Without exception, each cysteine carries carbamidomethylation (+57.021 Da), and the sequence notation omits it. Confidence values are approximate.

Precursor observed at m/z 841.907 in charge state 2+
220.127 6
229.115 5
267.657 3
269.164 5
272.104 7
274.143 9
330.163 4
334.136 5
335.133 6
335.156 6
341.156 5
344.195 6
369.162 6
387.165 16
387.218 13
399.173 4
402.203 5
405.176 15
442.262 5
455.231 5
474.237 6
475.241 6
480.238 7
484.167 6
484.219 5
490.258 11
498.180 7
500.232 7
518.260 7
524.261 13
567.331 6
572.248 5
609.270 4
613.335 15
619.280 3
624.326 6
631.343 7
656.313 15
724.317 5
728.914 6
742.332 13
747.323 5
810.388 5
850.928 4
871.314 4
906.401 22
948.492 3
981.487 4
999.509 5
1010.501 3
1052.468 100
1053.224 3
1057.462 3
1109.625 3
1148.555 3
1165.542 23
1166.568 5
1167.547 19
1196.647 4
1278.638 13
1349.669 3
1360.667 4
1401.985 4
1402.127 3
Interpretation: MTTALIFYSMAFMR
Probability correct: 90%
Not ruled out: n/a
Monoisotopic mass: 1681.8030 Da
Matched intensity: 46%
Cleavages seen: 6 of 13
Protein: Mitochondrial pyruvate carrier (Gm4984, A0ABJ3HKL2)
Residues: 57-70
Species: Mus musculus
Order not shown by the fragments: M1-T3, F7-Y8, S9-M10, A11-R14
Annotation: 1052.47 (y(8)); 1165.54 (y(9)); 387.17 (b(4)-18); 613.34 (b(6)-18); 405.18 (b(4)); 524.26 (y(4)); 1278.64 (y(10)); 387.22 (internal-TTAL); 742.33 (y(6)); 518.26 (b(5)); 631.34 (b(6)); 334.14 (b(3)); 724.32 (y(6)-18); 1010.50 (b(9)-18); 1349.67 (y(11))

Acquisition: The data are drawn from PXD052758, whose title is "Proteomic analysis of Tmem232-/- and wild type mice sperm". Organism(s): Mus musculus. Recorded for this sample: material: sperm from caudal epididymis; time: 8 weeks old; multiplexed genotypes: Tmem232 knockout and wild type. Proteins were proteolysed with trypsin. Measurements were performed with timsTOF Pro as the instrument. The peak lists were processed by MaxQuant, which moves fragments of known charge to their 1+ m/z.